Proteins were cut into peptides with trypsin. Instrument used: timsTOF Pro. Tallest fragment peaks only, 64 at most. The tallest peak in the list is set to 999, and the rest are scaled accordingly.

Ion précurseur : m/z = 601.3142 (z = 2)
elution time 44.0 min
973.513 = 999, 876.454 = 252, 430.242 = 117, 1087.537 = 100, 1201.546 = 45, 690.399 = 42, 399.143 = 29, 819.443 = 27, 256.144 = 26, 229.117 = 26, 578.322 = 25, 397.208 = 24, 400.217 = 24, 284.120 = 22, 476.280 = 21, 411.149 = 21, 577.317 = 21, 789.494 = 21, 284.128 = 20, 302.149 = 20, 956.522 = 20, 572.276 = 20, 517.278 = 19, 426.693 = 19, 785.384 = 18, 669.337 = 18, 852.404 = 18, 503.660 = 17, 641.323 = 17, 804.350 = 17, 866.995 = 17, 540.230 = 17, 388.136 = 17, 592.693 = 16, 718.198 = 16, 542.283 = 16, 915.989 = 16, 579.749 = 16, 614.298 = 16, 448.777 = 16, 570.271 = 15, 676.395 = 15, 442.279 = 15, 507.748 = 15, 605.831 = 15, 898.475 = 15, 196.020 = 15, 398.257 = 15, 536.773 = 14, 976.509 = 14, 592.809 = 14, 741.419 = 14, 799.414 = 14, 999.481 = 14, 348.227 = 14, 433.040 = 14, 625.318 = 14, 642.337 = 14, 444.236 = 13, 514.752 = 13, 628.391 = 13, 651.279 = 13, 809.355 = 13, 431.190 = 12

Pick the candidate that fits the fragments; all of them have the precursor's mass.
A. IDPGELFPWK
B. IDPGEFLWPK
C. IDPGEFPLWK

IDPGELFPWK, labeled A. Per candidate, the matched b and y ions number 8 for A, 6 for B and 5 for C.

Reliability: secure, 99%
Labelled peaks: b_2 = 229.117 | int(PGEL) = 397.208 | y_3 = 430.242 | y_4 = 577.317 | parent-NH3++ = 592.809 | b_6 = 625.318 | y_5 = 690.399 | y_6 = 819.443 | y_7 = 876.454 | y_8 = 973.513